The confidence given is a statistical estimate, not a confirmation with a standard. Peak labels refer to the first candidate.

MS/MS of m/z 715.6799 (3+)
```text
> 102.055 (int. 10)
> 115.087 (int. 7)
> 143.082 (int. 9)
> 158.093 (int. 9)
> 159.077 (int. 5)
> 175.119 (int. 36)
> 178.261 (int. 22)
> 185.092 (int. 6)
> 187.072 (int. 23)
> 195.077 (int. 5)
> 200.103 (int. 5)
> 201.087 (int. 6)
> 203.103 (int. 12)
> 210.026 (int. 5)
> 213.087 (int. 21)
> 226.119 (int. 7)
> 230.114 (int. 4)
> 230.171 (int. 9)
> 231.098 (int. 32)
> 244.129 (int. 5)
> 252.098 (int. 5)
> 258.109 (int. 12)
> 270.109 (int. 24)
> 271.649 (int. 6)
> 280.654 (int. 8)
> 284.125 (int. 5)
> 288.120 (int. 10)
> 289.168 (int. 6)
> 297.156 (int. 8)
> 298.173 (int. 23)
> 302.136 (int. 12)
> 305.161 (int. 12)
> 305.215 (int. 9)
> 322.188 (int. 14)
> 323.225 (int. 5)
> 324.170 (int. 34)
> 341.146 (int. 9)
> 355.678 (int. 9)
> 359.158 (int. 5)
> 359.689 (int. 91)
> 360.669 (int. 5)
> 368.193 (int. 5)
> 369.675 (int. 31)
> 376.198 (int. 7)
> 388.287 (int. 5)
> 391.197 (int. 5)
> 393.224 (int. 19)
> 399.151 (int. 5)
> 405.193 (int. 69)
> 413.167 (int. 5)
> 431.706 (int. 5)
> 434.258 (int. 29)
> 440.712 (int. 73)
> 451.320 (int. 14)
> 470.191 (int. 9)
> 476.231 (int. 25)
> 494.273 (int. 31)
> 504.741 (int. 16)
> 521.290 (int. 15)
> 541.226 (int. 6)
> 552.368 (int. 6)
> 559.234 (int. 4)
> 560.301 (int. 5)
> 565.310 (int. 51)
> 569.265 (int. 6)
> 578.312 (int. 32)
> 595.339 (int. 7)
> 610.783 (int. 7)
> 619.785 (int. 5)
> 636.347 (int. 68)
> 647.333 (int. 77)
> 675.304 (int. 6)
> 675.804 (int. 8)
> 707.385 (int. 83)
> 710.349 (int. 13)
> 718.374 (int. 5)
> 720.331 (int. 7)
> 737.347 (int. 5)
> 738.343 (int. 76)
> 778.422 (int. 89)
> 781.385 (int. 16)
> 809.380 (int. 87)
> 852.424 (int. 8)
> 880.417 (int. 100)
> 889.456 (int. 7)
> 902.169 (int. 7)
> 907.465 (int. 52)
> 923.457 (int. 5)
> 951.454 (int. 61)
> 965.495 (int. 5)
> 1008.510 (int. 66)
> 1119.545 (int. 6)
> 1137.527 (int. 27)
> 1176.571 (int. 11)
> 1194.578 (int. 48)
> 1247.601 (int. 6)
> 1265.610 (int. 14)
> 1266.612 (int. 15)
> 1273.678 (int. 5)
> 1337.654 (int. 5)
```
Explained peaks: y1 +R (175.119), y2 +F (322.188), y3 +A (393.224), y4 +T (494.273), y5 +A (565.310), y6 +A (636.347), y7 +A (707.385), y8 +A (778.422), y9 +E (907.465), y10 +T (1008.510), y12 +GE (1194.578), y13 +A (1265.610), b1 +(tmtpro)-E (434.258), b2 +S (521.290), b3 +G (578.312), b4 +C(cam) (738.343), b5 +A (809.380), b6 +A (880.417), b7 +A (951.454), b9 +GE (1137.527), y1-NH3 (158.093), y2-NH3 (305.161), y3-NH3 (376.198), y9-H2O (889.456), y11-H2O (1119.545), y12-H2O (1176.571), y13-H2O (1247.601), b3-H2O (560.301), b4-H2O (720.331), a4 (710.349), a5 (781.385), a6 (852.424), a7 (923.457), int(AA-CO) (115.087), int(AA) (143.082), int(GE-CO) (159.077), int(GE) (187.072), int(AAG) (200.103), int(EA) (201.087), int(ET-CO) (203.103), int(ET-H2O) (213.087), int(AAT-H2O) (226.119), int(ET) (231.098), int(AAT) (244.129), int(AGE) (258.109), int(GET-H2O) (270.109), int(TEA-H2O) (284.125), int(GET) (288.120), int(TEA) (302.136), int(AGET) (359.158), int(ATAF) (391.197), imm E (102.055), whole tag (305.215), y13 13C (1266.612)
Top hit: (tmtpro)-ESGC(cam)AAAGETEAAAATAFR
Confidence: very strong
Modifications: a TMTpro tag on the N-terminus and carbamidomethylation on C4; Neutral mass: 2144.018 Da; Stretches of unproven order: G8-E9

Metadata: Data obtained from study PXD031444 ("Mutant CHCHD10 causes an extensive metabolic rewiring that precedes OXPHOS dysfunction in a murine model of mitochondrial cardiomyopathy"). Origin (species): Mus musculus. Recorded for this sample: material: heart. Digested with trypsin. Instrument = Orbitrap Fusion Lumos; fragmentation = HCD.